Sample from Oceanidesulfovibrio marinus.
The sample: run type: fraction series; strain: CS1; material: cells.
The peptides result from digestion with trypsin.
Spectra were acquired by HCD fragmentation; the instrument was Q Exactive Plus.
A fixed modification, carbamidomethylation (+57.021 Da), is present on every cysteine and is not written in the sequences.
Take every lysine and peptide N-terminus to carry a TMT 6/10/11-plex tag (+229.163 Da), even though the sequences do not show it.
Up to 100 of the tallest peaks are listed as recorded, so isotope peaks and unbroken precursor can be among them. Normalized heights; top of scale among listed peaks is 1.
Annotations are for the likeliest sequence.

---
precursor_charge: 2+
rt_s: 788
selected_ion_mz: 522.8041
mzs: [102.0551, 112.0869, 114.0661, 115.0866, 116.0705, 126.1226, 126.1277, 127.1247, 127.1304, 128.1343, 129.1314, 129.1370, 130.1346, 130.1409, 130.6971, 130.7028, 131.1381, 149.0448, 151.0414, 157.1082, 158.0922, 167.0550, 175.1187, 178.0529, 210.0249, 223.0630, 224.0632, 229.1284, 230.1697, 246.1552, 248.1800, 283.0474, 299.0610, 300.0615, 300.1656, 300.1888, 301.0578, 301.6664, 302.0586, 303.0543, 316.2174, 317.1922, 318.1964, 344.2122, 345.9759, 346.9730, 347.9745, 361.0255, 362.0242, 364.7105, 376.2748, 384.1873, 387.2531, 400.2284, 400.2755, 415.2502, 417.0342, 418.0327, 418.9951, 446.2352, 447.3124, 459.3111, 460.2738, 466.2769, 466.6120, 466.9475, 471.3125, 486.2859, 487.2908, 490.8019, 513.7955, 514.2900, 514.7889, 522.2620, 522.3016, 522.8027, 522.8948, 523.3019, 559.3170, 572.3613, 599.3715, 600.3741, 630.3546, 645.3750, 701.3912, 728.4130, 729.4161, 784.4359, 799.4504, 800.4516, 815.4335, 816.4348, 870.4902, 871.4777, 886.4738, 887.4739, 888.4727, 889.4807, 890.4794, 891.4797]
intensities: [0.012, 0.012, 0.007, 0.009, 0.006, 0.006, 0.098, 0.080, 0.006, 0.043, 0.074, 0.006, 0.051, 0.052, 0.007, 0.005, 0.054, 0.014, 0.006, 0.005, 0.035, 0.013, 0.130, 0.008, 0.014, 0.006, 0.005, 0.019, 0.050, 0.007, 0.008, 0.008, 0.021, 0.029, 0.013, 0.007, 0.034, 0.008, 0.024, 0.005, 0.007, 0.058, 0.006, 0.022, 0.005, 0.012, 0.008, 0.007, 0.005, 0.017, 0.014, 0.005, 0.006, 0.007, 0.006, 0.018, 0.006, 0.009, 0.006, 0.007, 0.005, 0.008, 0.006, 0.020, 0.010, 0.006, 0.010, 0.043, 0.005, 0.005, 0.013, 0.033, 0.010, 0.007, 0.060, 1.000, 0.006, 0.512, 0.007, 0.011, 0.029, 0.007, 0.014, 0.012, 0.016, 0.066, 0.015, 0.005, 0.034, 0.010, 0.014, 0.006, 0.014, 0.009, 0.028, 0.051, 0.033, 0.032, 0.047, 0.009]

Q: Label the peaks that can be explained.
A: 102.0551 [imm(E)]; 112.0869 [imm(R-NH3)]; 126.1226 [reporter ion]; 126.1277 [reporter ion]; 127.1247 [reporter ion]; 127.1304 [reporter ion]; 128.1343 [reporter ion]; 129.1314 [reporter ion]; 129.1370 [reporter ion]; 130.1346 [reporter ion]; 130.1409 [reporter ion]; 131.1381 [reporter ion]; 157.1082 [y1-H2O]; 158.0922 [y1-NH3]; 175.1187 [y1]; 229.1284 [y2-NH3]; 230.1697 [whole tag]; 246.1552 [y2]; 300.1656 [y3-NH3]; 316.2174 [a1]; 317.1922 [y3]; 318.1964 [y3 M+1]; 344.2122 [b1]; 387.2531 [a2]; 415.2502 [b2]; 446.2352 [y4]; 486.2859 [b3]; 487.2908 [b3 M+1]; 513.7955 [precursor-H2O^2+]; 514.2900 [precursor-NH3^2+]; 514.7889 [precursor-NH3^2+ M+1]; 522.8027 [precursor^2+]; 523.3019 [precursor^2+ M+1]; 559.3170 [y5]; 599.3715 [b4]; 600.3741 [b4 M+1]; 630.3546 [y6]; 701.3912 [y7]; 728.4130 [b5]; 729.4161 [b5 M+1]; 799.4504 [b6]; 800.4516 [b6 M+1]; 870.4902 [b7]

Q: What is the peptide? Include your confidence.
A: NAAIEAAR (0.99)

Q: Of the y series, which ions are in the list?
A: y1, y2, y3, y4, y5, y6 and y7.

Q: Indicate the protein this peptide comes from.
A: HAMP domain-containing protein (DQK91_15310, A0A6P1ZFS9), residues 687 to 694; the same sequence is also encoded elsewhere (other genes: 51).

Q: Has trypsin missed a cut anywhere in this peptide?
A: No.